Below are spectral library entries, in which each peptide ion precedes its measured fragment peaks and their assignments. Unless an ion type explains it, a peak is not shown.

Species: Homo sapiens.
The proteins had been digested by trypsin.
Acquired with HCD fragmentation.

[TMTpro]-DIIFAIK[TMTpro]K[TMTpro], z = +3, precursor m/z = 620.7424
120.0807|100% imm(F);305.2151|34% whole tag;420.2424|47% b1;451.3208|89% y1;533.3270|26% b2;646.4099|29% b3;793.4783|18% b4;864.5152|21% b5
883.6235|8% y2;977.5974|8% b6
ID confidence: firm

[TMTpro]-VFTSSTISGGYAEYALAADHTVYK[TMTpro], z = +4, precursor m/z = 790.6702
110.0713|30% imm(H);120.0807|24% imm(F);136.0754|86% imm(Y);201.0868|12% int AE;201.1232|12% int IS;305.2150|22% whole tag;364.1497|22% int YAE;404.2836|65% b1
435.1873|11% int AEYA;451.3208|70% y1;551.3515|68% b2;604.8329|11% y8(2+);614.3834|80% y2;634.3893|29% b3-H2O;652.3995|56% b3;661.3754|14% y9(2+)
696.8932|14% y10(2+);697.3950|16% y10(2+)+i;713.4519|42% y3;721.4210|18% b4-H2O;739.4312|49% b4;778.4238|20% y11(2+);808.4525|53% b5-H2O;814.4996|42% y4
826.4640|32% b5;842.9453|11% y12(2+);878.4666|16% y13(2+);878.9659|22% y13(2+)+i;909.5002|100% b6-H2O;927.5107|60% b6;951.5607|32% y5;1060.5334|13% y17(2+)
1061.0344|23% y17(2+)+i;1066.5851|20% y6;1137.6228|28% y7;1208.6586|24% y8;1321.7499|13% y9
ID confidence: firm

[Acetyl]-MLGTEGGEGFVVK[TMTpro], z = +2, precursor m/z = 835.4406
120.0808|9% imm(F);141.0656|6% int GT-H2O;159.0761|7% int GT;171.1124|9% int LG;174.0584|5% b1;187.0713|13% int EG;244.0925|9% int EGG;270.1079|15% int GTE-H2O
287.1422|27% b2;288.1190|5% int GTE;304.1660|4% int GFV;305.2156|13% whole tag;344.1634|27% b3;345.1408|5% int GTEG;427.2005|21% b4-H2O;445.2089|10% b4
451.3216|100% y1;550.3896|86% y2;556.2427|17% b5-H2O;613.2631|7% b6-H2O;631.2737|5% b6;649.4576|54% y3;796.5242|16% y4;799.3286|4% b8-H2O
853.5472|33% y5;982.5900|4% y6;983.5917|4% y6+i;1039.6162|7% y7;1096.6333|20% y8
ID confidence: firm

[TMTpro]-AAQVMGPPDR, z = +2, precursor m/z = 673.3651
112.0867|9% imm(R-NH3);158.0919|4% y1-NH3;175.1188|100% y1;305.2154|11% whole tag;310.1385|8% int PPD;328.1494|7% y6-NH3(2+);348.2564|10% a1;370.1710|12% y3-NH3
376.2522|23% b1;419.2919|4% a2;447.2890|20% b2;466.2370|7% y4-H2O;467.2237|45% y4-NH3;484.2496|17% y4;524.2455|26% y5-NH3;541.2714|26% y5
547.3517|7% a3;575.3471|54% b3;655.2805|4% y6-NH3;771.3769|14% y7;805.4577|20% b5;862.4781|28% b6;882.4130|4% y8-NH3;899.4344|13% y8
970.4750|24% y9
ID confidence: firm

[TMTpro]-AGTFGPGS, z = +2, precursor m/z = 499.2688
120.0807|76% imm(F);145.0605|14% y2-H2O;155.0812|81% int GP;163.0710|4% y2;212.1026|22% int GPG;242.1133|40% y3-H2O;260.1238|86% y3;299.1348|15% y4-H2O
305.2154|7% whole tag;317.1453|19% y4;348.2584|11% a1;376.2533|26% b1;433.2752|31% b2;506.3277|26% a3;516.3116|35% b3-H2O;534.3219|100% b3
653.3947|32% a4;663.3776|13% b4-H2O;681.3897|39% b4;710.4149|6% a5;720.3997|11% b5-H2O;738.4114|88% b5
ID confidence: firm

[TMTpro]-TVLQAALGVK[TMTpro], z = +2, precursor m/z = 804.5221
305.2155|66% whole tag;406.2629|55% b1;451.3211|100% y1;487.3215|10% b2-H2O;505.3321|44% b2;550.3881|18% y2;607.4099|55% y3;618.4171|45% b3
720.4925|32% y4;746.4736|41% b4;791.5321|25% y5;817.5126|32% b5;862.5675|17% y6;888.5478|36% b6;990.6304|10% y7;991.6318|11% y7+i
1001.6310|12% b7;1058.6578|12% b8
ID confidence: firm